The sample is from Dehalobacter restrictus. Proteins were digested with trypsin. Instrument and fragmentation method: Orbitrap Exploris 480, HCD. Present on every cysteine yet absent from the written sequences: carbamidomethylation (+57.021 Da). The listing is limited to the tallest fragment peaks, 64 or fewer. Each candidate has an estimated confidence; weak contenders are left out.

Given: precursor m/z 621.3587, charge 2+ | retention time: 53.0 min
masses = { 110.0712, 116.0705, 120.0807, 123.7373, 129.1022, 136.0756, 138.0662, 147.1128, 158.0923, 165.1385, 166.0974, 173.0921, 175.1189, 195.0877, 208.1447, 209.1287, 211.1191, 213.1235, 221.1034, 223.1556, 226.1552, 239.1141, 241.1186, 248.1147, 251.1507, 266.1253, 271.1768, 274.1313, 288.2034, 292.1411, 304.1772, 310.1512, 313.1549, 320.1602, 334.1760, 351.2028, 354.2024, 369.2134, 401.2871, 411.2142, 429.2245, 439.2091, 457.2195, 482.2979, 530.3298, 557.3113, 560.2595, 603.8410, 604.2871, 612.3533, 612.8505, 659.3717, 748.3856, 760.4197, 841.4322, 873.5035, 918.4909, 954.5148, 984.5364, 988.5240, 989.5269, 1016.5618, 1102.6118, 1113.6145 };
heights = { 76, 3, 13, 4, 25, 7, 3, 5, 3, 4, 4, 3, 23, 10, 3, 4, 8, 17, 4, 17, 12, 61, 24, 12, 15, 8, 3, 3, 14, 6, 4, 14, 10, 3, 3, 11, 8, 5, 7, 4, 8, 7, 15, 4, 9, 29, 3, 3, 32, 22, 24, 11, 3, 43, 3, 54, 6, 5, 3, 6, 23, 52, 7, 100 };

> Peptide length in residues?
The peptide is 10 residues long.

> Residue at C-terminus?
R, that is, arginine.

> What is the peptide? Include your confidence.
  KPE[Methyl]LTEELIR [90%]

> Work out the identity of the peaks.
175.1189 y1
288.2034 y2
401.2871 y3
530.3298 y4
659.3717 y5
760.4197 y6
873.5035 y7
1016.5618 y8
1113.6145 y9
557.3113 y9^2+
226.1552 b2
369.2134 b3
482.2979 b4
841.4322 b7
954.5148 b8
158.0923 y1-17
271.1768 y2-17
208.1447 b2-18
209.1287 b2-17
351.2028 b3-18
612.3533 precursor-18^2+
612.8505 precursor-17^2+
213.1235 internal PE[Methyl]-28
241.1186 internal PE[Methyl]
354.2024 internal PE[Methyl]L

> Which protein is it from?
PceT protein (pceT, Q6EXA6), residues 137 to 146 (shared; other genes: 2).

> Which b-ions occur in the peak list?
b2, b3, b4, b7 and b8.

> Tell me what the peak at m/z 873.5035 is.
The ion at m/z 873.5035 is y7, corresponding to the last 7 residues (LTEELIR), charge 1+.